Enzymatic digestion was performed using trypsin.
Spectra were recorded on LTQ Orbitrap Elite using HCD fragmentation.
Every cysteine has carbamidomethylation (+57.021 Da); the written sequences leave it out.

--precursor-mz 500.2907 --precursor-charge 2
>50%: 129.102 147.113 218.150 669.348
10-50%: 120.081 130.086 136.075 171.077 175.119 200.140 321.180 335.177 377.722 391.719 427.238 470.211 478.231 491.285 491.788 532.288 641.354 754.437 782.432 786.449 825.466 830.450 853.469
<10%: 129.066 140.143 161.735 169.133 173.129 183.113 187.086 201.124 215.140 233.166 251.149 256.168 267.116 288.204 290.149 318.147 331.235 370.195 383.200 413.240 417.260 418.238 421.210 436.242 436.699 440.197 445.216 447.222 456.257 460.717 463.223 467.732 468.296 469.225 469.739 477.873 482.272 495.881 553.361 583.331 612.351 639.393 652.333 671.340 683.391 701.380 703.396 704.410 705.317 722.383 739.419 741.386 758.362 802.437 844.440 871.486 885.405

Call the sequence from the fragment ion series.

Neutral mass 998.567 Da (precursor m/z 500.2907, 2+).

In the y series, reading runs from the C-terminus and begins at water plus a proton (19.018):
y1 147.113: +128.095 = K
y2 218.150: +71.037 = A
y3 331.235: +113.085 = L/I
y4 468.296: +137.061 = H
y6 739.419: +271.123 = a gap consistent with D + R
Delta (MH+ - last y): 260.16 = a gap consistent with F + L/I

Series: b; read from: N-terminus; start: a proton (1.007):
b(n) 417.260: +416.253 = an open gap
b(n) 532.288: +115.028 = D
b(n) 669.348: +137.060 = H
b(n) 782.432: +113.084 = L/I
b(n) 853.469: +71.037 = A
Step from the last b ion to MH+ less water: 128.09 = K

The complement of y 739.419 lies 156.10 from b 417.260: R

These singly charged ions give only part of the sequence: [260.16 Da]RDHLAK. L stands for leucine or isoleucine, which have the same mass.

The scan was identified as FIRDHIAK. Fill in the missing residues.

- FI: calculated 260.152, observed 260.16
Total: 998.566 Da calculated, 998.567 Da from the precursor.

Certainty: 0.99
Explained peaks:
imm F 120.08
y1-H2O 129.10
y1-NH3 130.09
y1 147.11
y2-H2O 200.14
y2-NH3 201.12
y2 218.15
a2 233.17
internal HI 251.15
y3 331.24
b5^2 335.18
b6^2 391.72
b3 417.26
b7^2 427.24
y4 468.30
precursor-H2O^2 491.29
b4 532.29
a5 641.35
b5 669.35
y6 739.42
a6 754.44
b6 782.43
b7 853.47